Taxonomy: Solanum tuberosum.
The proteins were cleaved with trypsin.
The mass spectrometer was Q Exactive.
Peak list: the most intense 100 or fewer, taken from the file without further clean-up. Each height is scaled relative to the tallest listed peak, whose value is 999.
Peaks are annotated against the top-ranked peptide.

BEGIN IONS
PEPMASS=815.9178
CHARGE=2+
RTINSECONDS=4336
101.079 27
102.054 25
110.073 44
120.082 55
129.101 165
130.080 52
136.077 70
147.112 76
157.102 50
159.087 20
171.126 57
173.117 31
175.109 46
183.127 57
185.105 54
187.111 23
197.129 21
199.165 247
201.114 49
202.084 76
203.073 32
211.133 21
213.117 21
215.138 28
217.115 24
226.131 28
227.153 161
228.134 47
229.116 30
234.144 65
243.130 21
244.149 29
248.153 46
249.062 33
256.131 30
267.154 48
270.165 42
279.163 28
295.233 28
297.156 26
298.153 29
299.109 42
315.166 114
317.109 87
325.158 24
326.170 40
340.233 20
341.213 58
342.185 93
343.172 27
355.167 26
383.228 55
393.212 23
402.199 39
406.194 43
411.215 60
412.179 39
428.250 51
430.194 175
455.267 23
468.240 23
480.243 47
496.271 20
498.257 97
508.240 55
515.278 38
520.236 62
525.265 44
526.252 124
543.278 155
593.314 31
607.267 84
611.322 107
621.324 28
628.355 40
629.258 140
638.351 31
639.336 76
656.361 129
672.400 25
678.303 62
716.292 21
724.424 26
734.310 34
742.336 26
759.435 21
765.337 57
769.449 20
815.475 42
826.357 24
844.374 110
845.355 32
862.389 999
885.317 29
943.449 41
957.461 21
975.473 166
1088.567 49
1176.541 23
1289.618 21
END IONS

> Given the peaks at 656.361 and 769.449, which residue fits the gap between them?
The gap amounts to 113.088; the matching residue is leucine or isoleucine (L/I) at residue mass 113.084.

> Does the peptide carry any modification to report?
No, there is none to report.

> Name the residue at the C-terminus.
Lysine (K).

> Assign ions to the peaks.
y1 (147.112); y2 (234.144); y4 (406.194); y5 (520.236); y6 (607.267); y7 (678.303); y8 (765.337); y9 (862.389); y10 (975.473); y11 (1088.567); y13 (1289.618); b5 (543.278); b6 (656.361); b7 (769.449); y1-H2O (129.101); y2-NH3 (217.115); y9-H2O (844.374); y9-NH3 (845.355); y10-H2O (957.461); b5-H2O (525.265); b5-NH3 (526.252); b6-H2O (638.351); b6-NH3 (639.336); a5 (515.278); internal PSA (256.131); internal SNL-H2O (297.156); internal SNL (315.166); internal DSN (317.109); internal SNLI (428.250); internal LDSN (430.194)

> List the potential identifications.
LLDSNLIPSASNGDSK
P(correct): 99%

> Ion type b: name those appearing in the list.
b5, b6 and b7.

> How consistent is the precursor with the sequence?
Error 0.0 ppm vs. calculated m/z 815.9178.